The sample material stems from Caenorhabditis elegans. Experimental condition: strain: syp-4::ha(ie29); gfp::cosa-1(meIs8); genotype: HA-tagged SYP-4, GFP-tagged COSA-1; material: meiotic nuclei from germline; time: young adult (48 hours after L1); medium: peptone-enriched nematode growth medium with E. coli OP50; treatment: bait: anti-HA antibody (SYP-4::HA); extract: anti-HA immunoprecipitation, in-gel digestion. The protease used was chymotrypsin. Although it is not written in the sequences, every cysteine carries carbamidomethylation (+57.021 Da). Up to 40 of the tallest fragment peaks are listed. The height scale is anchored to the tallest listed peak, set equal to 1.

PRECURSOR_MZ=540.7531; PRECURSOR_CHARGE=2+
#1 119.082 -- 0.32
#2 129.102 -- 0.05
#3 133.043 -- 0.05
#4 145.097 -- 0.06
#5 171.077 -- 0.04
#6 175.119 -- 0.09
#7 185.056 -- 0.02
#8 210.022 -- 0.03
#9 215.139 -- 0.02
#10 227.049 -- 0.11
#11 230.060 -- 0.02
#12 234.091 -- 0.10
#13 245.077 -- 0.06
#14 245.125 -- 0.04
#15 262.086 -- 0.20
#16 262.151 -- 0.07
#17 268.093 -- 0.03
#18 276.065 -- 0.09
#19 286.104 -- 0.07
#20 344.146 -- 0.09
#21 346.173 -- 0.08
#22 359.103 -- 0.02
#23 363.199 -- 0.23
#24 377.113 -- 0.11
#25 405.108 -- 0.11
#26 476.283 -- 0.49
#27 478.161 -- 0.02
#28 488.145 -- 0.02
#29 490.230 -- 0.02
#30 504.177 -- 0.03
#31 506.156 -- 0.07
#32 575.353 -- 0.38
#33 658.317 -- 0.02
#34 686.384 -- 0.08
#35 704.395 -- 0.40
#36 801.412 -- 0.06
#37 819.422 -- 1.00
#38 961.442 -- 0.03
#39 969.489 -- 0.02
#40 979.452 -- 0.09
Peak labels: 175.119 -> y1, 262.151 -> y2, 363.199 -> y3, 476.283 -> y4, 575.353 -> y5, 704.395 -> y6, 819.422 -> y7, 979.452 -> y8, 490.230 -> y8++, 262.086 -> b2, 377.113 -> b3, 506.156 -> b4, 245.125 -> y2-NH3, 346.173 -> y3-NH3, 686.384 -> y6-H2O, 801.412 -> y7-H2O, 961.442 -> y8-H2O, 359.103 -> b3-H2O, 488.145 -> b4-H2O, 234.091 -> a2, 478.161 -> a4, 215.139 -> int(IT), 245.077 -> int(DE), 276.065 -> int(CD), 344.146 -> int(DEV), 405.108 -> int(CDE), 504.177 -> int(CDEV), 133.043 -> immonium C(cam)
Match: TCDEVITSR (very high)
Mods: only the fixed ones | Mass error: -0.1 ppm | Share of listed intensity explained: 83% | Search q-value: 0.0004 | Source protein: Putative aminopeptidase W07G4.4 (lap-2, Q27245) | Protein positions: 335-343 | Precursor neutral mass: 1079.492 Da | Specificity: one end was not made by the enzyme